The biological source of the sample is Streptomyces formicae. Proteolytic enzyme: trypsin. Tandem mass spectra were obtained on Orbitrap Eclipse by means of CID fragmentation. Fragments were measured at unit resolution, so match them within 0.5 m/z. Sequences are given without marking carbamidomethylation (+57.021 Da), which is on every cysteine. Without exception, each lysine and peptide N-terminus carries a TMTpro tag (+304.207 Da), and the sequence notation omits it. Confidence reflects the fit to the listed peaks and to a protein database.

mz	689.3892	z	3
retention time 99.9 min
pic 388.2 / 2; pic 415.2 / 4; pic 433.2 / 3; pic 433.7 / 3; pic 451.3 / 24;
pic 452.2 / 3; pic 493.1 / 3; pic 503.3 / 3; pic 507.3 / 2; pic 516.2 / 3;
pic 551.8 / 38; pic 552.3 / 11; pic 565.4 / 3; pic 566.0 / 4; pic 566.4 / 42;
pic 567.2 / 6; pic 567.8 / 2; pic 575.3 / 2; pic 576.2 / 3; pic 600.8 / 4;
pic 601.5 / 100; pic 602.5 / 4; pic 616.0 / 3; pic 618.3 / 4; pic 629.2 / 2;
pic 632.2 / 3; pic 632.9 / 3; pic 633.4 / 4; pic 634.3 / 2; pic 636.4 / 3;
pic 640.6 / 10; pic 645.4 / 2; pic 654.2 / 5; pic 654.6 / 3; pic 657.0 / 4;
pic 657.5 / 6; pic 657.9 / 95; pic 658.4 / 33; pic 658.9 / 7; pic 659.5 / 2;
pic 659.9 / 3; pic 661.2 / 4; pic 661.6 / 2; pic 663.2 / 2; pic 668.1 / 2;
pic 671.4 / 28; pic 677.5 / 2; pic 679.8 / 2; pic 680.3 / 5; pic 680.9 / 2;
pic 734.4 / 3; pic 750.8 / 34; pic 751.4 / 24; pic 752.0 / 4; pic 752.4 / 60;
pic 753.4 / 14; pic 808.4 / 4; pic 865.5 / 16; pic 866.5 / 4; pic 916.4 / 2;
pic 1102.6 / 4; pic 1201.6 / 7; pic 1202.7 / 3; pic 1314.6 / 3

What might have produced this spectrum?
  ITNPWDAVLWDK	0.99

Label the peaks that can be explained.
[(601.5, "b8(2+)"), (657.9, "b9(2+)"), (752.4, "y3"), (566.4, "y2"), (551.8, "b7(2+)"), (750.8, "b10(2+)"), (451.3, "y1"), (865.5, "y4"), (753.4, "y3 M+1"), (1201.6, "b8"), (567.2, "y2 M+1"), (808.4, "b11(2+)"), (633.4, "b3"), (1102.6, "b7"), (866.5, "y4 M+1"), (734.4, "y3-H2O"), (452.2, "y1 M+1"), (1202.7, "b8 M+1")]

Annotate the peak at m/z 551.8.
m/z 551.8 is b7(2+): the first 7 residues (ITNPWDA), charge 2+.

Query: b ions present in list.
b3, b7, b8, b9, b10 and b11.

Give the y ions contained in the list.
y1, y2, y3 and y4.